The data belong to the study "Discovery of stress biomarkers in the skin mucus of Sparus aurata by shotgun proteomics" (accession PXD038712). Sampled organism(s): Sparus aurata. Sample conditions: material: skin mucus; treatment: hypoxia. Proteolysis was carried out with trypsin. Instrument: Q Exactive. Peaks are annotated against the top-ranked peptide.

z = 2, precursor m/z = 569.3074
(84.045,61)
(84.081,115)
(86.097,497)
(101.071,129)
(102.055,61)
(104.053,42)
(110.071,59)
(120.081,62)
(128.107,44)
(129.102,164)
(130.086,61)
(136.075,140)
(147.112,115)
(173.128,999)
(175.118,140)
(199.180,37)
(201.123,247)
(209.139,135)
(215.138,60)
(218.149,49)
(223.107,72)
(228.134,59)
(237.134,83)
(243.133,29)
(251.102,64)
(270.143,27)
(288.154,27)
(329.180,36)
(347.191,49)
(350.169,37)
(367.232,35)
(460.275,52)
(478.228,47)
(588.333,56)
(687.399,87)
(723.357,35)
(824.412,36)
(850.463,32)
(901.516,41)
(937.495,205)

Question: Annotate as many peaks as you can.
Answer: 147.112 -> y1+; 218.149 -> y2+; 347.191 -> y3+; 460.275 -> y4+; 588.333 -> y5+; 687.399 -> y6+; 850.463 -> y7+; 937.495 -> y8+; 201.123 -> b2+; 288.154 -> b3+; 129.102 -> y1-H2O+; 130.086 -> y1-NH3+; 329.180 -> y3-H2O+; 270.143 -> b3-H2O+; 173.128 -> a2+; 215.138 -> int. IE-CO; 223.107 -> int. SY-CO; 228.134 -> int. VQ; 243.133 -> int. IE; 251.102 -> int. SY; 350.169 -> int. VSY; 478.228 -> int. SYVQ; 84.045 -> E-H2O immonium; 84.081 -> K-NH3 immonium; 86.097 -> L/I immonium; 101.071 -> Q immonium; 102.055 -> E immonium; 136.075 -> Y immonium

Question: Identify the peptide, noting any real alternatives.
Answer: TVSYVQIEAK (0.90)

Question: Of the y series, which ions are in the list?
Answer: y1, y2, y3, y4, y5, y6, y7 and y8.

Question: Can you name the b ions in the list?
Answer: b2 and b3.

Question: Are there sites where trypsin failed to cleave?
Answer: No missed cleavages.

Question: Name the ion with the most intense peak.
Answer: m/z 173.128 is due to a2+, that is, the first 2 residues (TV), charge 1+, minus CO.